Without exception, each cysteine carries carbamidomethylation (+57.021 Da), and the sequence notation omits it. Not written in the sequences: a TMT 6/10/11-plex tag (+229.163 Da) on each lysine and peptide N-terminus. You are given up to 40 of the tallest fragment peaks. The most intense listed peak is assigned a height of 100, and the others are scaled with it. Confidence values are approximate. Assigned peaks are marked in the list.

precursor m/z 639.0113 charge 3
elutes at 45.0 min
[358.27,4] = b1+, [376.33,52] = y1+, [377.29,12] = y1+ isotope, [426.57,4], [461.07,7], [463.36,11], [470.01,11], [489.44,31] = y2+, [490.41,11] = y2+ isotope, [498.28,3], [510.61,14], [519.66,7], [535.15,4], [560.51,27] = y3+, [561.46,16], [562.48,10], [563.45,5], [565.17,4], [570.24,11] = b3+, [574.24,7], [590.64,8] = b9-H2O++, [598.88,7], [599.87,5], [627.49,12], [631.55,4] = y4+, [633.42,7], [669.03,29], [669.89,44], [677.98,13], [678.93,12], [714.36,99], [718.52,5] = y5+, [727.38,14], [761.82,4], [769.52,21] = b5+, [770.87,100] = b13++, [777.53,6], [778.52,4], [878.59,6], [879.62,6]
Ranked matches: {"QPDAQPDSESAALK": "99%"}
Mods: only the fixed ones
Calculated monoisotopic mass: 1914.0100 Da
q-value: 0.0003
Protein match: Nuclear exosome regulator NRDE2 (NRDE2, Q9H7Z3)
Precursor neutral mass: 1914.012 Da
Residues the ladder does not order: P2-D3, A4-Q5, P6-E9

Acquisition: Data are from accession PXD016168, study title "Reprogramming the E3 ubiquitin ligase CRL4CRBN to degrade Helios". Sample from Homo sapiens. The study develops small-molecule molecular glues that reprogram the CRL4-CRBN E3 ligase to degrade the Treg transcription factor Helios. Global proteomics in Jurkat cells treated with DMSO (triplicate) or 1 µM of compound ALV1 or ALV2 for 4 hours assesses degradation selectivity, with all conditions multiplexed in one TMT 11-plex pool analysed as 24 fractions. Recorded for this sample: run type: fraction series; strain: Jurkat; material: cells; health: T-cell acute lymphoblastic leukemia cell line; time: 4 hours; tmt channels: vehicle (DMSO) x3, ALV1 1 µM, ALV2 1 µM; fraction: 18. Proteolytic enzyme: trypsin. Instrument and fragmentation method: Orbitrap Fusion Lumos, CID. Fragment m/z values are accurate only to about 0.5.